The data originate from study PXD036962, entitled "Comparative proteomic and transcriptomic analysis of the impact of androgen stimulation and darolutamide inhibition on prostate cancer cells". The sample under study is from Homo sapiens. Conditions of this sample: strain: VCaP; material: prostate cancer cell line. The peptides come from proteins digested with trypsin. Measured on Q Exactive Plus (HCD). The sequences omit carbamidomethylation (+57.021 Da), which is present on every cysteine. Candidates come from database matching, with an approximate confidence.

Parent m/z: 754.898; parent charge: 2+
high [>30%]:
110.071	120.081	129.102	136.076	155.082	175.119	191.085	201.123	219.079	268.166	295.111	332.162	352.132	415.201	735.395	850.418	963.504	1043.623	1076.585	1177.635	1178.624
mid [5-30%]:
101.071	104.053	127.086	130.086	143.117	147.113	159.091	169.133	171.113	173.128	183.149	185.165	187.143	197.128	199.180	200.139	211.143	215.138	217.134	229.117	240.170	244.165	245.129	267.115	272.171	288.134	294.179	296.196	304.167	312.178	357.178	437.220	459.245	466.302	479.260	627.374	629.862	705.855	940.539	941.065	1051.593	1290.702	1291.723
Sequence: M(ox)ALTLLDYLFHR - 99%
Formula: C70H109N17O18S
Theoretical neutral mass: 1507.7857 Da
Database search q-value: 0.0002
Protein: Protein BANP (BANP, Q8N9N5)
Protein's organism: Homo sapiens
Precursor neutral mass: 1507.781 Da
Peak assignments: 120.081: immonium F, 219.079: b2, 175.119: y1, 1177.635: y9, 850.418: y6, 963.504: y7, 110.071: immonium H, 735.395: y5, 191.085: a2, 332.162: b3, 268.166: b3-CH4SO, 136.076: immonium Y, 1076.585: y8, 201.123: int LD-CO, 155.082: b2-CH4SO, 415.201: b4-H2O, 197.128: int LT-H2O, 459.245: y3, 215.138: int LT, 229.117: int LD, 187.143: int LT-CO, 304.167: a3, 104.053: immonium M, 312.178: y2